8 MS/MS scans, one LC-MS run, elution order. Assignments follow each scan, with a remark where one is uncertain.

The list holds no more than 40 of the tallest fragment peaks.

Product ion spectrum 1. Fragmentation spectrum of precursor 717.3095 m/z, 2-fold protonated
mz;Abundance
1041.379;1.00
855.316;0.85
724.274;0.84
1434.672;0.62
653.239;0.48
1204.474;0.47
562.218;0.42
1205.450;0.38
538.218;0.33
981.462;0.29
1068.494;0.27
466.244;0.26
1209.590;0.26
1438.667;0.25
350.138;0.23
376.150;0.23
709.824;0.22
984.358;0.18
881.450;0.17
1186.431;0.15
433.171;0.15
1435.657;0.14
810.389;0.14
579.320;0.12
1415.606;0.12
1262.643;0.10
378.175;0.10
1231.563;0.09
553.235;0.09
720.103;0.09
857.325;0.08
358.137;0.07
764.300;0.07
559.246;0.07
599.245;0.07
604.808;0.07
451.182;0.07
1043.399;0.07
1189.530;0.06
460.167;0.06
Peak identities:
mz,ion
466.244,y3
579.320,y4
810.389,y6
981.462,y8
1068.494,y9
1231.563,y10
First choice: DSYSGNC[Carbamidomethyl]ALYQR
Chance of being right: 0.90
Modified residues: carbamidomethylation on C7
Molecular formula: C59H88N18O22S
Another precursor seems to contribute: ETYGEMADC[Carbamidomethyl]C[Carbamidomethyl]AK [z=2] - b4 451.182, y4 538.218, y5 653.239, y6 724.274, y7 855.316, y8 984.358, y9 1041.379

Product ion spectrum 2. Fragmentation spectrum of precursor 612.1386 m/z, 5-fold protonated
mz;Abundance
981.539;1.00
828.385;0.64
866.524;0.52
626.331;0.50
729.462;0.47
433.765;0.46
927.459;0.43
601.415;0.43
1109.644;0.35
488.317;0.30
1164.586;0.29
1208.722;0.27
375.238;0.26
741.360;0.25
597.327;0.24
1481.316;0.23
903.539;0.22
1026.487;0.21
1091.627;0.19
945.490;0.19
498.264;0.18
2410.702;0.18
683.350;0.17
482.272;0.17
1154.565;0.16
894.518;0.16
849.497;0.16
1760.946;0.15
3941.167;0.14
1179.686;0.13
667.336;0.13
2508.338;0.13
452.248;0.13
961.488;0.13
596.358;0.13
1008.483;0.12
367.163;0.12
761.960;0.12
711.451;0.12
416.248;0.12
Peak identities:
mz,ion
375.238,y3
488.317,y4
601.415,y5
729.462,y6
866.524,y7
433.765,y7^2+
927.459,b9
711.451,y6-H2O
849.497,y7-NH3
482.272,y8-NH3^2+
1091.627,y9-NH3
667.336,b13-NH3^2+
597.327,int PDATLV
First choice: VSDIRPGSDPTKPDATLVVKNHQLIVTR
Chance of being right: 0.60

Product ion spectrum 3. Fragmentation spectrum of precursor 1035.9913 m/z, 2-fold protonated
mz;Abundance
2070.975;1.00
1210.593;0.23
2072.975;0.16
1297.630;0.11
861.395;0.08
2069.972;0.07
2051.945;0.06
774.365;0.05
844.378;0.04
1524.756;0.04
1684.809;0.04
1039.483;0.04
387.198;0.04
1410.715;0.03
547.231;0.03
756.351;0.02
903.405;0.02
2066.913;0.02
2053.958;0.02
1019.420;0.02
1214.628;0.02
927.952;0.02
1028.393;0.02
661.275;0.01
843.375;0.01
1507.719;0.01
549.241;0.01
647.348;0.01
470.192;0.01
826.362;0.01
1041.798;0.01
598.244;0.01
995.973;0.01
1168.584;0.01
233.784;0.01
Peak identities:
mz,ion
387.198,y3
903.405,y7
1210.593,y10
1410.715,y12
1524.756,y13
927.952,y17^2+
547.231,b6
661.275,b7
774.365,b8
861.395,b9
1168.584,b12
1297.630,b13
1684.809,b16
1507.719,y13-NH3
756.351,b8-H2O
843.375,b9-H2O
844.378,b9-NH3
2070.975,prec
First choice: SEGSSVNLSPPLEQC[Carbamidomethyl]VPDR
Chance of being right: 0.90
Modified residues: carbamidomethylation on C15
Molecular formula: C85H139N25O33S

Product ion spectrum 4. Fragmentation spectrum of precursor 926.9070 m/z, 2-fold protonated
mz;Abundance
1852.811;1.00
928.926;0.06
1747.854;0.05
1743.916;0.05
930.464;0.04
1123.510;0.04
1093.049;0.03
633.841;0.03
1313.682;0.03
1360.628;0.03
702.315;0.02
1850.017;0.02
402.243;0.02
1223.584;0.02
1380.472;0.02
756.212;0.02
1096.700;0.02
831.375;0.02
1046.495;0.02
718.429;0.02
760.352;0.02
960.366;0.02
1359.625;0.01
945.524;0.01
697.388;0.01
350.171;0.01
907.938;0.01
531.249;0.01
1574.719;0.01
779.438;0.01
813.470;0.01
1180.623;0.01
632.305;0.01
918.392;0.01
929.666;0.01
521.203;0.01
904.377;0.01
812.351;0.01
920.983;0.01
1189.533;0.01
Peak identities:
mz,ion
402.243,y3
1123.510,y9
1359.625,y11
960.366,b7
918.392,prec-NH3^2+
1852.811,prec
First choice: WFC[Carbamidomethyl]HVDDDNYVNLR
Chance of being right: 0.90
Modified residues: carbamidomethylation on C3
Molecular formula: C82H113N23O25S

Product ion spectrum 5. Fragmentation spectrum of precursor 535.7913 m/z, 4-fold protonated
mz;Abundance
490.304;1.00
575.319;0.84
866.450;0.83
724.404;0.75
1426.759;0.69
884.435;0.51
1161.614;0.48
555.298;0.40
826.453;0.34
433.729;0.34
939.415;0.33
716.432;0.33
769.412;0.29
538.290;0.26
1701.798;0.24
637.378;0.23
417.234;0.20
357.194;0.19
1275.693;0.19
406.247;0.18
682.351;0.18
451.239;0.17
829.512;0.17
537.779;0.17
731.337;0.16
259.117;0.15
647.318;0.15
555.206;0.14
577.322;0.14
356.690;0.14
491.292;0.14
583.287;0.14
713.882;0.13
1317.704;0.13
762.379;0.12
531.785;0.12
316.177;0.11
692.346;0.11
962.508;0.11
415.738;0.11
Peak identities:
mz,ion
575.319,y5
356.690,y6^2+
866.450,y8
433.729,y8^2+
1161.614,b10
962.508,y9-NH3
538.290,y10-H2O^2+
1426.759,y13-H2O
713.882,y13-H2O^2+
First choice: GFQHLLHTLNLPGHGLETR
Chance of being right: 0.60

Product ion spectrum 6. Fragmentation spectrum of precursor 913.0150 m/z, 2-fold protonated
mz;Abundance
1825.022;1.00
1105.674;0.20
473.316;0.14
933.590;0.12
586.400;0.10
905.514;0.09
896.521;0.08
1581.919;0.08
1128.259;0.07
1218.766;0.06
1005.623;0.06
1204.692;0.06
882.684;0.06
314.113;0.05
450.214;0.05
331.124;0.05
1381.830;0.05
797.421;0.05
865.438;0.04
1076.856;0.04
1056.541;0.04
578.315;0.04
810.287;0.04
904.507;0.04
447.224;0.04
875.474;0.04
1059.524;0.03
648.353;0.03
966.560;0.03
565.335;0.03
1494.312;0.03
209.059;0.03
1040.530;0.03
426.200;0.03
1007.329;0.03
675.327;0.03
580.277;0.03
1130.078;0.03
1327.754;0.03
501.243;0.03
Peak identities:
mz,ion
473.316,y4
586.400,y5
933.590,y8
1105.674,y10
1218.766,y11
1381.830,y12
1581.919,y14
331.124,b3
426.200,b4-H2O
904.507,prec-NH3^2+
1825.022,prec
First choice: ENSLYLTAFTVIGIRK
Chance of being right: 0.99
Modified residues: none
Molecular formula: C84H137N21O24

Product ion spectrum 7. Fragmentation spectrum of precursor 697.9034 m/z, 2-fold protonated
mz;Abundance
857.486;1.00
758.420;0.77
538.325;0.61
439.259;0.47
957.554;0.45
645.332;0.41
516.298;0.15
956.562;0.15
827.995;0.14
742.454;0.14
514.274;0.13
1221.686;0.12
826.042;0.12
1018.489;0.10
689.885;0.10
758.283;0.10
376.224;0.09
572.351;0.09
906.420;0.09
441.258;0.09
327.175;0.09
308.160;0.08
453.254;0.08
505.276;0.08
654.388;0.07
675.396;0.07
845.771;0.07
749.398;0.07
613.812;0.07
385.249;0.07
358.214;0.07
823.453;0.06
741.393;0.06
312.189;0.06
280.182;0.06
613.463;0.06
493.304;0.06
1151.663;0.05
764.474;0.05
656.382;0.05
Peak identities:
mz,ion
516.298,y4
645.332,y5
758.420,y6
857.486,y7
956.562,y8
439.259,b4
538.325,b5
741.393,y6-NH3
308.160,b3-H2O
First choice: [Gln->pyro-Glu]-QTIIVVLENVQR
Chance of being right: 0.90
Modified residues: cyclisation to pyroglutamate on the N-terminus
Molecular formula: C62H107N17O19

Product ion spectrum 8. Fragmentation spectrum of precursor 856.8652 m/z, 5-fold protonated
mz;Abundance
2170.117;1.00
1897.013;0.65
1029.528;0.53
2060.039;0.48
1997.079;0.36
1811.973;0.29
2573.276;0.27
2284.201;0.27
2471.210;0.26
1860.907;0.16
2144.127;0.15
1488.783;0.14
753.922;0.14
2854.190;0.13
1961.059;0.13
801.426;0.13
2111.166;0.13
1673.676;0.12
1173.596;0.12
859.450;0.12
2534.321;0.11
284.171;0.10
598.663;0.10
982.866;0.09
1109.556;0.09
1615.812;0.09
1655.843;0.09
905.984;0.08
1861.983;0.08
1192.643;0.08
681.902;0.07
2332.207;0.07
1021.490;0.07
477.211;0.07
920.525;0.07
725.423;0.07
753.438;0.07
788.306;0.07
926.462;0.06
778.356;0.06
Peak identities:
mz,ion
284.171,y2
920.525,y8
753.438,y15^2+
905.984,y18^2+
1997.079,y20
1029.528,b18^2+
2284.201,b20
1488.783,b28^2+
First choice: MTDKNFLGRPVEVLLNDDLIVSTGFGSGLATVHVTTVVHK
Chance of being right: 0.60

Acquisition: Biological source: Homo sapiens. Protein digestion was performed with trypsin. Instrument of acquisition: maXis.